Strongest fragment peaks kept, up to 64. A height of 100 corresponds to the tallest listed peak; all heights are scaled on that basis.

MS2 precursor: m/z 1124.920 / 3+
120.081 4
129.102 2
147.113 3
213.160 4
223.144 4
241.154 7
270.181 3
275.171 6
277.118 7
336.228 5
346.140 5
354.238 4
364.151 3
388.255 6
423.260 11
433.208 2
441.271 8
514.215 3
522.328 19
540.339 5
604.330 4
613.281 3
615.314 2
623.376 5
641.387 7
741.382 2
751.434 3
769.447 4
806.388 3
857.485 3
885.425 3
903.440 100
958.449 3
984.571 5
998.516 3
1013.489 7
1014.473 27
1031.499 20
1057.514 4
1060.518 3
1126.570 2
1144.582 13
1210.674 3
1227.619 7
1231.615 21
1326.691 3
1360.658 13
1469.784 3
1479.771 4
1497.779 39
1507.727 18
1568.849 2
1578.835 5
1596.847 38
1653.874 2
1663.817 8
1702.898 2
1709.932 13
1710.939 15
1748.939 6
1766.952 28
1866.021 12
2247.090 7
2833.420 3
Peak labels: 147.113 (y1) | 275.171 (y3) | 388.255 (y4) | 604.330 (y6) | 806.388 (y8) | 903.440 (y9) | 1031.499 (y10) | 1144.582 (y11) | 1231.615 (y12) | 1360.658 (y13) | 1507.727 (y14) | 1663.817 (y16) | 2833.420 (y27) | 241.154 (b2) | 354.238 (b3) | 441.271 (b4) | 540.339 (b5) | 641.387 (b6) | 769.447 (b7) | 984.571 (b9) | 1210.674 (b11) | 1497.779 (b14) | 1596.847 (b15) | 1709.932 (b16) | 1766.952 (b17) | 1866.021 (b18) | 129.102 (y1-H2O) | 885.425 (y9-H2O) | 1013.489 (y10-H2O) | 1014.473 (y10-NH3) | 1126.570 (y11-H2O) | 223.144 (b2-H2O) | 336.228 (b3-H2O) | 423.260 (b4-H2O) | 522.328 (b5-H2O) | 623.376 (b6-H2O) | 751.434 (b7-H2O) | 1479.771 (b14-H2O) | 1578.835 (b15-H2O) | 1748.939 (b17-H2O) | 213.160 (a2) | 1469.784 (a14) | 1568.849 (a15) | 270.181 (int(VIG)) | 277.118 (int(FE)) | 346.140 (int(FES-H2O)) | 364.151 (int(FES)) | 433.208 (int(GVFE)) | 514.215 (int(PETGE)) | 613.281 (int(PETGEV)) | 120.081 (immonium F) | 1710.939 (b16 isotope)
Call: [+26.0157]-ITLSVTQSKPETGEVIGVFESIQPSDTDLGAK (confidence 90%)
PTMs: an acetaldehyde adduct on the N-terminus | Theoretical neutral mass: 3371.7348 Da | Backbone bonds with an ion: 23 of 31 | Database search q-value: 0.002

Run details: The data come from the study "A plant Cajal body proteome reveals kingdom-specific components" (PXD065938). Sample organism: Nicotiana benthamiana. The sample: material: leaf nuclear fractions and isolated Cajal bodies; extract: fluorescence-activated sorted nuclei and particles, crosslink reversed; method: label-free, Orbitrap Exploris 480, top20 HCD; pooled peak list. The proteins had been digested by trypsin. The software merged each recognised isotope cluster into one peak at charge 1.